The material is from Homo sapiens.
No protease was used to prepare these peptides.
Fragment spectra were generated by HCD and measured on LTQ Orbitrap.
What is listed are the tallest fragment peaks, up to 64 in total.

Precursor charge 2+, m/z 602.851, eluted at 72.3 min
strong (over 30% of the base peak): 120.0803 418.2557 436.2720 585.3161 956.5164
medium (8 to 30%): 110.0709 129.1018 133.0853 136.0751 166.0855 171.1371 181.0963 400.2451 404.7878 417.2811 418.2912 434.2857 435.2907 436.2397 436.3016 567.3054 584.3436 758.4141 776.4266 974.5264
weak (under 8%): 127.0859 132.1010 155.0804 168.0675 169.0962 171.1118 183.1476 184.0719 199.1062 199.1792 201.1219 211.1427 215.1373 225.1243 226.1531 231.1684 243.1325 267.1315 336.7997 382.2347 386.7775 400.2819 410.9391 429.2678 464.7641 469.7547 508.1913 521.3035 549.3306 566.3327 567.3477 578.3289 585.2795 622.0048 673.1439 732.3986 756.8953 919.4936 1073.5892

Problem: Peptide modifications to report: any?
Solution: Nope.

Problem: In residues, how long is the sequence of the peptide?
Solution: 13 residues in total.

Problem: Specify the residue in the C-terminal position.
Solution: Leucine or isoleucine (L/I)

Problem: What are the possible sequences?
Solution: APVGPVGPTPTVL
Confidence in the match: 99%

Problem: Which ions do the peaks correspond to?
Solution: 132.1010 = y_1 | 231.1684 = y_2 | 429.2678 = y_4 | 169.0962 = b_2 | 521.3035 = b_6 | 578.3289 = b_7 | 776.4266 = b_9 | 974.5264 = b_11 | 1073.5892 = b_12 | 758.4141 = b_9-H2O | 956.5164 = b_11-H2O

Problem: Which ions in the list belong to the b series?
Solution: b2, b6, b7, b9, b11 and b12.

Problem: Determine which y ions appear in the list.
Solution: y1, y2 and y4.